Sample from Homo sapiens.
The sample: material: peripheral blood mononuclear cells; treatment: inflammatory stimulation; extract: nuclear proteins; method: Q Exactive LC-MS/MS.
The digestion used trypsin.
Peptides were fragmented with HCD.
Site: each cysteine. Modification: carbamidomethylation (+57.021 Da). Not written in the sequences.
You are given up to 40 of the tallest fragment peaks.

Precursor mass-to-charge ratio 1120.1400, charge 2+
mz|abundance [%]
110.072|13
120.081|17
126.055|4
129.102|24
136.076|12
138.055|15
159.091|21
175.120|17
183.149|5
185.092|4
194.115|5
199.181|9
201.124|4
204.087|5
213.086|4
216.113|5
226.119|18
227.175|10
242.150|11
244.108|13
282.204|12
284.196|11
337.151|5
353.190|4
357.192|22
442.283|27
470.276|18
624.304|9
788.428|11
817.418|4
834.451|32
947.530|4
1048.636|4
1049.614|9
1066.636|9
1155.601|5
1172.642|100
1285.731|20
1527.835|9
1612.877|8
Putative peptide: LLGWIQNKLPQLPITNFSR isolated at M+1, 90%
Modified residues: none | Chemical formula: C105H168N28O26 | Matched intensity: 75% | Bonds covered: 10 of 18 | Species: Homo sapiens | Order taken from the database: I5-Q6, N7-K8, P10-Q11, P13-I14, T15-S18
What each peak is: imm. F = 120.081, imm. W = 159.091, y1 = 175.120, a2 = 199.181, GW-CO internal = 216.113, PQ internal = 226.119, b2 = 227.175, IQ internal = 242.150, GW internal = 244.108, b3 = 284.196, LGW internal = 357.192, a4 = 442.283, b4 = 470.276, y5 = 624.304, y7-NH3 = 817.418, y7 = 834.451, y8 = 947.530, b9-H2O = 1048.636, b9-NH3 = 1049.614, b9 = 1066.636, y10-NH3 = 1155.601, y10 = 1172.642, y11 = 1285.731, y13 = 1527.835